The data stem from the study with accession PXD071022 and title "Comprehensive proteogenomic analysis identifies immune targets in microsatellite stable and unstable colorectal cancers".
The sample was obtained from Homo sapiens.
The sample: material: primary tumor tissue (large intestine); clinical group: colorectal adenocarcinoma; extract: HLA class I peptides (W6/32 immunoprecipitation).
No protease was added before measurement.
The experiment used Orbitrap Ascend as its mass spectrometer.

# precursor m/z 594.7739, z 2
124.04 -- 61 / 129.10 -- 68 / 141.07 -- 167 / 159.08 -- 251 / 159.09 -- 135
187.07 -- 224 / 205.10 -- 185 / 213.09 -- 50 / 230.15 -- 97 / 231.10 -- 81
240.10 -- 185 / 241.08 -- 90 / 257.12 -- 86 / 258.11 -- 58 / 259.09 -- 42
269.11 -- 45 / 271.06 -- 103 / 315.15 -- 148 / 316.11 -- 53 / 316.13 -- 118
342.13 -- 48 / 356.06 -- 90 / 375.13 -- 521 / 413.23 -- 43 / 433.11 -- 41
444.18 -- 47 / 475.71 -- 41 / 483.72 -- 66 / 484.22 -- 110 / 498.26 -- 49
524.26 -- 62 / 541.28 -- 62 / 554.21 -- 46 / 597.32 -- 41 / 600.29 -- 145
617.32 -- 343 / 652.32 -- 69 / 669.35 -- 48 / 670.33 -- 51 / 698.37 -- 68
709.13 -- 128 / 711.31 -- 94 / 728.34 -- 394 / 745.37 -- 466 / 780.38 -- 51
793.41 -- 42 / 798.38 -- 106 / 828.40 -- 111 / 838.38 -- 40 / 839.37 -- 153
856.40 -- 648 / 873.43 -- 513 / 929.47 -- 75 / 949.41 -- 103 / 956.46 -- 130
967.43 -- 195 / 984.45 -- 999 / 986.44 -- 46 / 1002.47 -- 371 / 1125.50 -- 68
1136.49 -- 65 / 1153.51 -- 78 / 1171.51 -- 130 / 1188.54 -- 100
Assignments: 205.10 y1; 617.32 y4; 745.37 y5; 873.43 y6; 1002.47 y7; 187.07 b2; 316.11 b3; 444.18 b4; 728.34 b6; 856.40 b7; 984.45 b8; 315.15 y2-H2O; 316.13 y2-NH3; 600.29 y4-NH3; 838.38 b7-H2O; 839.37 b7-NH3; 967.43 b8-NH3; 483.72 b8-H2O++; 484.22 b8-NH3++; 159.08 a2; 828.40 a7; 956.46 a8; 1188.54 p; 231.10 internal EE-CO; 240.10 internal EQ-H2O; 241.08 internal EE-H2O; 257.12 internal QQ; 258.11 internal EQ; 259.09 internal EE; 413.23 internal QQR; 541.28 internal QQRQ; 159.09 imm W
Candidate peptides:
1. GEEQQRQQW 99%
PTMs: none | Monoisotopic mass: 1187.5319 Da | Explained intensity: 71% | Protein: Probable E3 ubiquitin-protein ligase IRF2BPL (IRF2BPL, Q9H1B7) | Location: 561-569 | Observed mass: 1187.533 Da